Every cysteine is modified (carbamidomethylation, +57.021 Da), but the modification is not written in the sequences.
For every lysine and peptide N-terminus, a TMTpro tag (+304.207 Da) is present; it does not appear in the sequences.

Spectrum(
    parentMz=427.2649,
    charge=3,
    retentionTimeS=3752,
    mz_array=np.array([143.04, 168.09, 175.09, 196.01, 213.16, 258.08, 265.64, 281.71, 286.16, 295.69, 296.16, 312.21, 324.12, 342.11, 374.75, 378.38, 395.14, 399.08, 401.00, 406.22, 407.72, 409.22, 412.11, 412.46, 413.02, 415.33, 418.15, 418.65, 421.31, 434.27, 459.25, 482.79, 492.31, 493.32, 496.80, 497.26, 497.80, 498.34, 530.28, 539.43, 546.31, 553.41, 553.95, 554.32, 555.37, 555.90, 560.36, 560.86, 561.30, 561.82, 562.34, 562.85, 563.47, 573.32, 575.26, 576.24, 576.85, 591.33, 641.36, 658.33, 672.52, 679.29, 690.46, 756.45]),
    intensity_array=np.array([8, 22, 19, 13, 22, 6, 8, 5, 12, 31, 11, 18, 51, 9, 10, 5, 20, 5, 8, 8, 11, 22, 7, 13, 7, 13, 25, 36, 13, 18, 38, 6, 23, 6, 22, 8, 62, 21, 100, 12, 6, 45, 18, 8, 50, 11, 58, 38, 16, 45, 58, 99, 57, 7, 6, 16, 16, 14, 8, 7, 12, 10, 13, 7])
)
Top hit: ERVVGFLR - 99%
Modifications: only the fixed ones
Elemental formula: C52[13C]7H99N15[15N]2O14
Calculated monoisotopic mass: 1278.7733 Da
Precursor error: -0.3 ppm
Matched intensity: 22%
Bonds covered: 6 of 7
Source protein: Dienelactone hydrolase family protein (KY5_6359, A0A291QIM3)
Taxon: Streptomyces formicae
Order not shown by the fragments: G5-F6
Ions assigned: 175.09 y1, 492.31 y4, 591.33 y5, 690.46 y6, 434.27 b1, 295.69 b2^2+, 395.14 b4^2+, 496.80 b6^2+, 553.41 b7^2+, 573.32 b2-NH3, 406.22 a1, 562.34 a2, 421.31 precursor-H2O^3+, 493.32 y4 M+1

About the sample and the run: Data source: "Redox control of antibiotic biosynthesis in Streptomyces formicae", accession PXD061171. The sample material stems from Streptomyces formicae. The sample: material: whole-cell biomass; medium: SFM agar; time: 5 days growth. Peptides were produced with trypsin as the protease. Spectra were acquired by CID fragmentation; the instrument was Orbitrap Eclipse. The fragment scans are low resolution (about ±0.5 m/z).